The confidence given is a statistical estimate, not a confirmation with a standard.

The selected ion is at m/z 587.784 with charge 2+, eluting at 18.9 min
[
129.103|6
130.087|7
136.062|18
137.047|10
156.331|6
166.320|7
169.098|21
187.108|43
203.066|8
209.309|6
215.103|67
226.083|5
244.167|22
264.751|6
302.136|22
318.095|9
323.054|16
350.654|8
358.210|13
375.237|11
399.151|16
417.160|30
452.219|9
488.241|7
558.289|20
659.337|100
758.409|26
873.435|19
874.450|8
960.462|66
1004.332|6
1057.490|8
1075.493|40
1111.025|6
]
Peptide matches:
* VDSDVTAENPK (confident, 99%)
Modified residues: none
Elemental formula: C48H79N13O21
Monoisotopic mass: 1173.5513 Da
Bond coverage: 8 of 10
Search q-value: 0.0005
Protein: DNA, SC012 (AO090012000809, Q2UBZ1)
Precursor neutral mass: 1173.553 Da
Termini: one end was not made by the enzyme
Residues the ladder does not order: A7-E8, P10-K11
Matched peaks:
- 659.34: y(6)
- 215.10: b(2)
- 960.46: y(9)
- 187.11: a(2)
- 1075.49: y(10)
- 417.16: b(4)
- 758.41: y(7)
- 244.17: y(2)
- 302.14: b(3)
- 558.29: y(5)
- 873.44: y(8)
- 399.15: b(4)-H2O
- 358.21: y(3)
- 318.10: int(DSD)
- 203.07: int(DS)
- 1057.49: y(10)-H2O
- 130.09: y(1)-NH3
- 129.10: y(1)-H2O

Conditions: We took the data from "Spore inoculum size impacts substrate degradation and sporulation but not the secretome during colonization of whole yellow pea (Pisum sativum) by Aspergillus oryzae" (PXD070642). Species in the dataset: Lathyrus oleraceus and Aspergillus oryzae RIB40. Experimental condition: material: aqueous extract of colonized pea; time: 7 days; medium: whole yellow pea (solid-state fermentation). Enzymatic digestion was performed using trypsin. For these measurements the instrument was Orbitrap Exploris 480.